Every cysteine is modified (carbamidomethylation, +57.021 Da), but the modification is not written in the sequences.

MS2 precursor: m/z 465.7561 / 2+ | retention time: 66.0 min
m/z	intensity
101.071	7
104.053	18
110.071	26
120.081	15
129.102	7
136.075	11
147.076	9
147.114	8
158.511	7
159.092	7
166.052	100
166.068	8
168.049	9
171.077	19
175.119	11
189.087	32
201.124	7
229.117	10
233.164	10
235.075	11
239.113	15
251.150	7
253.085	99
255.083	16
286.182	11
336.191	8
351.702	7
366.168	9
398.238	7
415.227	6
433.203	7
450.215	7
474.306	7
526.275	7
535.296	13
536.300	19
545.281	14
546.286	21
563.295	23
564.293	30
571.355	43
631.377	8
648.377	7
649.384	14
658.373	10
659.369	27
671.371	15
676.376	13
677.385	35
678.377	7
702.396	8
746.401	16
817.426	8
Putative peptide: LDMPVTVR
Chance of being right: 0.90
Alternative assignments: none close
Mods: none
Formula: C40H71N11O12S
Monoisotopic mass: 929.5004 Da
Error: -3.0 ppm
Share of listed intensity explained: 15%
Bond coverage: 5 of 7
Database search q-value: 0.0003
Protein: Rho guanine nucleotide exchange factor 2 (Arhgef2, G3HGA3)
Protein positions: 954-961
Taxon: Cricetulus griseus
Precursor neutral mass: 929.498 Da
Annotated peaks:
y5	571.355
imm(M)	104.053
y5++	286.182
y1	175.119
b2	229.117
y7	817.426
y6	702.396
y4	474.306
a2	201.124
y6++	351.702

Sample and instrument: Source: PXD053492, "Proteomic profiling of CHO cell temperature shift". Sample species: Cricetulus griseus. Conditions of this sample: strain: CHO-K1 (monoclonal antibody producing); material: cells; medium: SFM-II; treatment: temperature shift to 31 °C. Protein digestion was performed with trypsin. Instrument = Orbitrap Eclipse; fragmentation = HCD.